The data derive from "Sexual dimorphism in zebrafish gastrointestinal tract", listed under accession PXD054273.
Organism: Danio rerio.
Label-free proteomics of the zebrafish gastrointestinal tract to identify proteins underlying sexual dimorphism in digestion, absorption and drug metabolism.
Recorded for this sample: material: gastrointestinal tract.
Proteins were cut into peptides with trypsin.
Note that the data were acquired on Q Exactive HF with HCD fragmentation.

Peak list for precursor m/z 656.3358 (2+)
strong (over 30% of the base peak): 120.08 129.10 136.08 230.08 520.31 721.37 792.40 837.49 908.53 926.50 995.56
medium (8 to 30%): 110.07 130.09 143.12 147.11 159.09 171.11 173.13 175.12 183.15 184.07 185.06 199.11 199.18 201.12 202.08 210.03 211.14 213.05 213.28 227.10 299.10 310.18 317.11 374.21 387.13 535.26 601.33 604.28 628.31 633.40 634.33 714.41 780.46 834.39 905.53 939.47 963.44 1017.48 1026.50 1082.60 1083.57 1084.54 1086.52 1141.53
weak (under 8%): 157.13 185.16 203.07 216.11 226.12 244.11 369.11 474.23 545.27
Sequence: NDSSAGFLPIYK (near certain)
Mods: none
Monoisotopic mass: 1310.6507 Da
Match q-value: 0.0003
Protein: Cystathionine gamma-lyase (cth, F1QPF7)
Location: 7-18
Protein's organism: Danio rerio
Neutral mass: 1310.657 Da
Specificity: one end was not made by the enzyme
Order not fixed by the main ion series: N1-D2, P9-I10
What each peak is:
147.11 → y1
310.18 → y2
520.31 → y4
633.40 → y5
780.46 → y6
837.49 → y7
908.53 → y8
995.56 → y9
1082.60 → y10
230.08 → b2
317.11 → b3
129.10 → y1-H2O
130.09 → y1-NH3
213.05 → b2-NH3
299.10 → b3-H2O
202.08 → a2
183.15 → int. LP-CO
185.06 → int. DS-H2O
203.07 → int. DS
211.14 → int. LP
374.21 → int. PIY
120.08 → imm(F)
136.08 → imm(Y)